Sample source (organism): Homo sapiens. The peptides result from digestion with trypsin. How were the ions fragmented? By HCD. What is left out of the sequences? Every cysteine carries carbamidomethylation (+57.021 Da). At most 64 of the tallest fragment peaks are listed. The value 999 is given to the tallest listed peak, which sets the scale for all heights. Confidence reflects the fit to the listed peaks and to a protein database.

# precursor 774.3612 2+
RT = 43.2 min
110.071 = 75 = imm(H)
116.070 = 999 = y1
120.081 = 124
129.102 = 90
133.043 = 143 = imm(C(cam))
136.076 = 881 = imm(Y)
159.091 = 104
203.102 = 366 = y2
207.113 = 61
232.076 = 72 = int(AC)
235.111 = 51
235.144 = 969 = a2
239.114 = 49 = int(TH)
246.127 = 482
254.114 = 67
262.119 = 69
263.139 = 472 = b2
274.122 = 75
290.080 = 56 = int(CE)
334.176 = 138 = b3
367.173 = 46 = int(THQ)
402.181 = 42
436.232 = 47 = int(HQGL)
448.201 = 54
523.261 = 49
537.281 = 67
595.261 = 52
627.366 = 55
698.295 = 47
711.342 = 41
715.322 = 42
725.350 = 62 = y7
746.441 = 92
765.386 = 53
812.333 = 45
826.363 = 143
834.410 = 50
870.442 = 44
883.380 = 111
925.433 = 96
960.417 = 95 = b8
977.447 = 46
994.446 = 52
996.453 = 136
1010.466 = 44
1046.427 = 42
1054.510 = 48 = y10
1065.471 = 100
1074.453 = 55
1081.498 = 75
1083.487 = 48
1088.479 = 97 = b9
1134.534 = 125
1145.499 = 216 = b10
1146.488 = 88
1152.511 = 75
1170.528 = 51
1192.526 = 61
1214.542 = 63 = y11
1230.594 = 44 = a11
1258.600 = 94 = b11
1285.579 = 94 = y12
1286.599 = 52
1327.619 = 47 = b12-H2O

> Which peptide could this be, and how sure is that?
VYACEVTHQGLSSP
Match confidence: firm, 99%
Not ruled out: none

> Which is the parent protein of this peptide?
Immunoglobulin kappa constant (IGKC, P01834), residues 84 to 97; it is shared, with other genes numbering 1.

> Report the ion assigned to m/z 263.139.
The ion observed at m/z 263.139 is b2. It represents the first 2 residues (VY), charge 1+.

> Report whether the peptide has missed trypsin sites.
No site was missed.

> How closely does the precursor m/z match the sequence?
Taking 774.3616 as the calculated m/z, the error equals -0.5 ppm.